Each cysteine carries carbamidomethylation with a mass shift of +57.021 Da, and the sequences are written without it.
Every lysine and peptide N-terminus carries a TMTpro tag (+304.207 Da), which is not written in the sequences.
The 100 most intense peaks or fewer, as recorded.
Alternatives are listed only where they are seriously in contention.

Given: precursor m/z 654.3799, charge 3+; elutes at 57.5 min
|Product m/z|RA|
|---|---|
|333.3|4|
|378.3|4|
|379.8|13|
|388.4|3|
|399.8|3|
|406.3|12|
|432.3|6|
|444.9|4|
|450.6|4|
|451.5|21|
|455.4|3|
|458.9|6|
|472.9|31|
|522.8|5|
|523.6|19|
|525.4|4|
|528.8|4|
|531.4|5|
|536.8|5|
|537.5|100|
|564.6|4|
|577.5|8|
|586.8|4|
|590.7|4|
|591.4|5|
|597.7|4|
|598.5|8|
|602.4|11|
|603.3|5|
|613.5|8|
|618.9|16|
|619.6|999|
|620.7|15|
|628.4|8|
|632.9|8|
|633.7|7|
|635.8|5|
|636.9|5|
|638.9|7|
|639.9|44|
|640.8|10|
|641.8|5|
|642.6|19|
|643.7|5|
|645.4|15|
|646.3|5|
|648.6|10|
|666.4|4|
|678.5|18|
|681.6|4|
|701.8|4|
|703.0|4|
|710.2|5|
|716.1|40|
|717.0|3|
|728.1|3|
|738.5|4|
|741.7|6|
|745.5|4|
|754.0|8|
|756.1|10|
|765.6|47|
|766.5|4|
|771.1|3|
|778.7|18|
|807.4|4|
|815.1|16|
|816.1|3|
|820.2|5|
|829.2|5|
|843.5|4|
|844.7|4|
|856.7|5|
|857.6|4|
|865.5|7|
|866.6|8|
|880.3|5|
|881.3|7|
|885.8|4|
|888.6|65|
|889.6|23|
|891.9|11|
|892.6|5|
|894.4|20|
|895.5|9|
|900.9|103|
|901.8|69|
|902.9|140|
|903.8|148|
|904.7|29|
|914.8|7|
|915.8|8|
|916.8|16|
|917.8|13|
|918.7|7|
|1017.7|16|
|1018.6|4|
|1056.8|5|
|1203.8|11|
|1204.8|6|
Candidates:
  TPVRGEEPIFVVTGR | confident, 99%
Mods: only the fixed ones
Protein's organism: Homo sapiens
Residues whose order the peaks leave open: T1-E6, P8-F10, V12-R15
Fragment assignments:
472.9 b6^2+
537.5 b7^2+
716.1 b10^2+
765.6 b11^2+
888.6 y8
889.6 y8 M+1

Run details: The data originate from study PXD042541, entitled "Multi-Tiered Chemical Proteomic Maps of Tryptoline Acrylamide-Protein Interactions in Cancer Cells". Organism(s): Homo sapiens. The proteins were cleaved with trypsin. Fragmentation: CID. The fragment scans are low resolution (about ±0.5 m/z).